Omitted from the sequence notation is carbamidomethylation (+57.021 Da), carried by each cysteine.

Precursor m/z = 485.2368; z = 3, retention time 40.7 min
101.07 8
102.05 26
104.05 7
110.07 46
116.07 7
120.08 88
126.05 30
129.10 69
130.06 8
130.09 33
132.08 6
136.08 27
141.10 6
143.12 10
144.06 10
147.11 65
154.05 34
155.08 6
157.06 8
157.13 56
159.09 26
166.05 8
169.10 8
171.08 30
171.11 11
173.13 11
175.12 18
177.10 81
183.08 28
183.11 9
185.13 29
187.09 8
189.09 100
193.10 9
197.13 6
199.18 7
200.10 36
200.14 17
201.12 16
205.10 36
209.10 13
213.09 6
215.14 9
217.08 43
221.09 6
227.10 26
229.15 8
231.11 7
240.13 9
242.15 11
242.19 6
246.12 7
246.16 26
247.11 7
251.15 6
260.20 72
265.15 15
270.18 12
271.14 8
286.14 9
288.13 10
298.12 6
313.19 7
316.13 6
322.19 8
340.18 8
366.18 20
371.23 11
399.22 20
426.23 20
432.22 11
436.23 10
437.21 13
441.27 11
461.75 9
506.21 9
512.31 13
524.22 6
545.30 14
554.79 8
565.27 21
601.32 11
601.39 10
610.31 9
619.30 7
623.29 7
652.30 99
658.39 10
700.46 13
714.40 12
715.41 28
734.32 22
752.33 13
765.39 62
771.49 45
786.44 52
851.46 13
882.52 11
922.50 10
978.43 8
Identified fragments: 147.11 y1 +K; 260.20 y2 +I; 601.32 y5 +DPE; 714.40 y6 +L; 851.46 y7 +H; 426.23 y7++; 922.50 y8 +A; 461.75 y8++; 554.79 y9++ +W; 217.08 b2 +SE; 129.10 y1-H2O; 130.09 y1-NH3; 242.19 y2-H2O; 371.23 y3-H2O; 610.31 y10-H2O++; 189.09 a2; 322.19 internal-AHL; 340.18 internal-PEI; 366.18 internal-HLD; 437.21 internal-AHLD; 524.22 internal-EWAH; 102.05 E immonium; 110.07 H immonium; 159.09 W immonium
Top candidate: SEEWAHLDPEIK (0.99)
Modifications: none
Theoretical neutral mass: 1452.6885 Da
Share of listed intensity explained: 32%
Backbone bonds with an ion: 8 of 11
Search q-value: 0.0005
Cleavage: one end was not made by the enzyme
Order taken from the database: S1-E2, D8-E10

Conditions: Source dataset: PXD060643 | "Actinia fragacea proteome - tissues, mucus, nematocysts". Taxon: Actinia fragacea. Conditions of this sample: extract: SDT buffer protein extract, trypsin digest. The proteins were cleaved with trypsin. MS/MS on Q Exactive HF, fragmentation by HCD.